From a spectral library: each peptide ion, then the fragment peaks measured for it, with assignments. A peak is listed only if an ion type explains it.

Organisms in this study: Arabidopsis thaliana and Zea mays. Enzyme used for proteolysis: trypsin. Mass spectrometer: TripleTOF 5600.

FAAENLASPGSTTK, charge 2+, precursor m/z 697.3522
219.117 76 b2
242.115 12 int SPG
290.158 44 b3
419.218 12 y4-17
493.258 17 y5
516.218 20 b5-17
590.308 85 y6
629.300 24 b6-17
646.317 20 b6
677.336 36 y7
730.361 20 y8-18
748.398 100 y8
861.465 40 y9
958.506 12 y10-17
975.528 67 y10
1104.544 20 y11
1175.568 32 y12
Posterior probability: 0.99